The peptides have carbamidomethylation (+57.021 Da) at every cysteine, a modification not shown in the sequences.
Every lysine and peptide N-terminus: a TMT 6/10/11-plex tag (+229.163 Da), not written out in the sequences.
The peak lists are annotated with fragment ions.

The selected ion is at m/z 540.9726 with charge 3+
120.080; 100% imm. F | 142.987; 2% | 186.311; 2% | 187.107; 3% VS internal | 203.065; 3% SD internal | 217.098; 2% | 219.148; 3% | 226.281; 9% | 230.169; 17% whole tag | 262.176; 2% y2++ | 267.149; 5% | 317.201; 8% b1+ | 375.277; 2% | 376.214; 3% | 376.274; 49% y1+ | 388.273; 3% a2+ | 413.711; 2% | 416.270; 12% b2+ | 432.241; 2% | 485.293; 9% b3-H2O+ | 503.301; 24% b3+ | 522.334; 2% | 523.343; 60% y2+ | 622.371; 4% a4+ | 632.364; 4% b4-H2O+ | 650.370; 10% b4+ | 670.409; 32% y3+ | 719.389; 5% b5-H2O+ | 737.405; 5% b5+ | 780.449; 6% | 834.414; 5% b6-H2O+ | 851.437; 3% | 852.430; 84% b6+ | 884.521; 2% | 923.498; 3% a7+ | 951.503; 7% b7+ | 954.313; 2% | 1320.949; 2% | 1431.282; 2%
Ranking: {"SVSFSDVFFK": "very high, 99%"}
Modifications: only the fixed ones; Elemental formula: C72[13C]8H119N13[15N]2O20; Explained intensity: 90%; Bonds covered: 9 of 9; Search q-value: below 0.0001; Protein match: NADH dehydrogenase [ubiquinone] 1 beta subcomplex subunit 3 (NDUFB3, O43676); Residues: 60-69; Organism: Homo sapiens

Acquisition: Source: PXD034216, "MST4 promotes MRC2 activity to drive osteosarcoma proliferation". Sample organism: Homo sapiens. The proteins were cleaved with trypsin. Spectra were recorded on Orbitrap Fusion using HCD fragmentation.